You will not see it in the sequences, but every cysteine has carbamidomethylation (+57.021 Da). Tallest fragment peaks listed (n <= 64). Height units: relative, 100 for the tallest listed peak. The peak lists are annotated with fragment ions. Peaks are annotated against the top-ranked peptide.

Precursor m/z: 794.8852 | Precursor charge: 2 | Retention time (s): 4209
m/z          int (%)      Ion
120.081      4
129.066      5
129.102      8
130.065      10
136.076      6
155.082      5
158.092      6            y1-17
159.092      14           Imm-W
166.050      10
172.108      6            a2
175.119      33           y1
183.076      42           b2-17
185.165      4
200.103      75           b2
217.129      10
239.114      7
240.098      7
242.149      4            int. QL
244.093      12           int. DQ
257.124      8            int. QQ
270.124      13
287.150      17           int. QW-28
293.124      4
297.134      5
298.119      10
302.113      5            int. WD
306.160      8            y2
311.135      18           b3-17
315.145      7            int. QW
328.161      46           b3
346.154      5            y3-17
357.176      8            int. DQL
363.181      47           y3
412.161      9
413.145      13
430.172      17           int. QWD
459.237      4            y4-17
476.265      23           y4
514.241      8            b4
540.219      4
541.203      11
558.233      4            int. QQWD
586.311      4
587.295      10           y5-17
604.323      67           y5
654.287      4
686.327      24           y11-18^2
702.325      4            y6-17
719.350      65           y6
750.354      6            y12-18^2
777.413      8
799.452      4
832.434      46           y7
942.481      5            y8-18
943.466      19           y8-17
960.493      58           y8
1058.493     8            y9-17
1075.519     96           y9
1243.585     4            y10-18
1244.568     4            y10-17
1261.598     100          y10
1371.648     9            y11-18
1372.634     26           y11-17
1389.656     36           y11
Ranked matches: {"AQQWDQLDQLGMR": "secure"}
PTMs: none; Calculated monoisotopic mass: 1587.7464 Da; Mass error: +6.0 ppm; Intensity explained: 86%; Cleavages seen: 11 of 12; Protein's organism: Homo sapiens; Measured neutral mass: 1587.756 Da; Stretches of unproven order: A1-Q2

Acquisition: This one is from Homo sapiens. Experimental condition: clinical group: histologically normal; time: adult; material: gallbladder; extract: basic reversed-phase peptide fractionation; method: basic reversed-phase fractionation, LTQ Orbitrap Elite; fraction: 11. Peptides were fragmented with HCD.